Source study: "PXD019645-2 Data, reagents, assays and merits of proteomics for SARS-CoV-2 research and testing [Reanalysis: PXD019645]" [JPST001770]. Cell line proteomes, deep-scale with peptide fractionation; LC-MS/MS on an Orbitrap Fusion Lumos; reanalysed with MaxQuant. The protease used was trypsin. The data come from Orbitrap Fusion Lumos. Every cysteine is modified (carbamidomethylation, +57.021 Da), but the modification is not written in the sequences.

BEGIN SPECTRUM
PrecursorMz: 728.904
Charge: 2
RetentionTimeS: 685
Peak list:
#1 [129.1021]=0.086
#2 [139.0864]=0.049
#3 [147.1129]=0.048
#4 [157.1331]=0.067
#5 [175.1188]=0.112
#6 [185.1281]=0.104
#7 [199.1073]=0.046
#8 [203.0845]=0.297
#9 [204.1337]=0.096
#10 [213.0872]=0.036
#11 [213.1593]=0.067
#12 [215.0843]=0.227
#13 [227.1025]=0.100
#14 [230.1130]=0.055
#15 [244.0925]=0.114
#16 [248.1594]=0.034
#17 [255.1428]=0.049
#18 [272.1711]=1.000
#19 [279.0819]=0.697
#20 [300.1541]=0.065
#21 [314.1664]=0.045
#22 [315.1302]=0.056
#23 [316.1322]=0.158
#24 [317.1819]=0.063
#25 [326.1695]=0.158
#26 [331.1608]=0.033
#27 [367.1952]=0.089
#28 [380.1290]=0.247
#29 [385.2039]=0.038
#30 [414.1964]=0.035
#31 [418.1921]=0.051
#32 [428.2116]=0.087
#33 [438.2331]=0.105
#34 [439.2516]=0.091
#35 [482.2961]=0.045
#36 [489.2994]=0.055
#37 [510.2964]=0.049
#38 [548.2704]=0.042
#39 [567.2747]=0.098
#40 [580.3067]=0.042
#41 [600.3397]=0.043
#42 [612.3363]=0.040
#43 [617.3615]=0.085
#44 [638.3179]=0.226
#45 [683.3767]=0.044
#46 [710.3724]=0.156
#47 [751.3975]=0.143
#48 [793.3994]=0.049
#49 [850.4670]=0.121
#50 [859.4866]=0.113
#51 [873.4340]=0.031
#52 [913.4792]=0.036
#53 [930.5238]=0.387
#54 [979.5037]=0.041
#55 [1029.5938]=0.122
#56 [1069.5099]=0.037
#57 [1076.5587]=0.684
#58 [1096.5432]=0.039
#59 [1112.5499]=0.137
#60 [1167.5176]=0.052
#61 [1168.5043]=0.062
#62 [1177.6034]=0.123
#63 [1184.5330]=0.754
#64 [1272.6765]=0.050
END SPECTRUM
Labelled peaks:
147.1129  y1
248.1594  y2
489.2994  y4
617.3615  y5
859.4866  y7
930.5238  y8
1029.5938  y9
1272.6765  y11
185.1281  b2
300.1541  b3
428.2116  b4
129.1021  y1-H2O
600.3397  y5-NH3
580.3067  b6-H2O
157.1331  a2
Peptide: LADQVAEIQQLTK
Estimated confidence: 0.99
Molecular formula: C63H109N17O22
Explained intensity: 16%
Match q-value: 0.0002